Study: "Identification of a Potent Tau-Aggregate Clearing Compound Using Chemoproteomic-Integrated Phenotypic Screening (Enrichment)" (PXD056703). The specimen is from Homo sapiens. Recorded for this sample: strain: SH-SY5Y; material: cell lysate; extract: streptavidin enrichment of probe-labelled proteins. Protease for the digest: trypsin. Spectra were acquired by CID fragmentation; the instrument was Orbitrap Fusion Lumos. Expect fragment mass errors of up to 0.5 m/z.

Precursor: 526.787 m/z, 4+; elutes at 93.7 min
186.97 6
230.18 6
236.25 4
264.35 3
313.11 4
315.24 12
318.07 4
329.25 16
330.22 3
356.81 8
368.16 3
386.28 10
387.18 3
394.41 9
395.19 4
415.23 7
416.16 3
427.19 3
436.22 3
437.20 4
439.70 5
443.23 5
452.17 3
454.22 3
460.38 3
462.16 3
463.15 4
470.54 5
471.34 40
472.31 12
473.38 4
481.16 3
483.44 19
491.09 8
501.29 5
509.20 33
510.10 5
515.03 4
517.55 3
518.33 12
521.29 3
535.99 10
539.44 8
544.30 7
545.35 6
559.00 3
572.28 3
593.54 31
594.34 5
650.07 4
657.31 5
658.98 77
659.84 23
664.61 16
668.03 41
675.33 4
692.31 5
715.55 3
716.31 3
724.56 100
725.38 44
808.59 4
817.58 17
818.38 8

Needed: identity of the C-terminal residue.
Arginine, i.e. R.

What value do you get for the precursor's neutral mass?
2103.119 Da, i.e. (m/z − 1.00728) × 4.

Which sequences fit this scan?
LK(+229.16)GEMMDLQHGSLFLR (confidence 0.99)

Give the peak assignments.
- y12²⁺, 724.56
- y11²⁺, 658.98
- b2, 471.34
- y10²⁺, 593.54
- y12³⁺, 483.44
- y14²⁺, 817.58
- b4²⁺, 329.25
- y15³⁺, 664.61
- b2 iso1, 472.31
- y9²⁺, 535.99
- y14-H2O³⁺, 539.44
- b4, 657.31
- y6, 692.31

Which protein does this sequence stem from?
L-lactate dehydrogenase A chain (LDHA, P00338), residues 58 to 73.